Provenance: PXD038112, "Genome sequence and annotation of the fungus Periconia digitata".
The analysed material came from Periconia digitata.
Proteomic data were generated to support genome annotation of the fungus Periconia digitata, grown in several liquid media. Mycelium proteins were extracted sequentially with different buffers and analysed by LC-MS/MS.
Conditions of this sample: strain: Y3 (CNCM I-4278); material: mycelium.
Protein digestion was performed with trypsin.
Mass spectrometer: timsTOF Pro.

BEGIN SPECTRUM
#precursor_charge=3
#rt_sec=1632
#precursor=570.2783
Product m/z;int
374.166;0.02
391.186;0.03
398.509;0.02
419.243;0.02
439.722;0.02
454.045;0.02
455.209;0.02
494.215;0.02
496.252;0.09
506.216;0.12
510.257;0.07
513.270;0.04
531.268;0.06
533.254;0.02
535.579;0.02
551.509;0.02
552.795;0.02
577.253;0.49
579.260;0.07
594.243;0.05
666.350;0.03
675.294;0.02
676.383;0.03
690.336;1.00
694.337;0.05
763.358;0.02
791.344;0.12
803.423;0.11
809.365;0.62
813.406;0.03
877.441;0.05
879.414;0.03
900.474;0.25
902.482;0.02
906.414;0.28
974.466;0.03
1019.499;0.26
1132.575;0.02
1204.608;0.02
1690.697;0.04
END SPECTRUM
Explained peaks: 374.17 = y3-NH3+, 391.19 = y3+, 506.22 = y4+, 510.26 = b9++, 513.27 = b5-H2O+, 531.27 = b5+, 577.25 = y5+, 690.34 = y6+, 694.34 = b6+, 791.34 = b7-H2O+, 803.42 = y7+, 809.37 = b7+, 900.47 = y8+, 906.41 = b8+, 1019.50 = b9+, 1132.58 = b10+
Assignment: SKDSIYDPILADSER (very strong)
Mods: none
Intensity explained: 83%
Source protein: Vacuolar protein 8 (PDIGIT_LOCUS14429, A0A9W4US99)
Position in protein: 19-33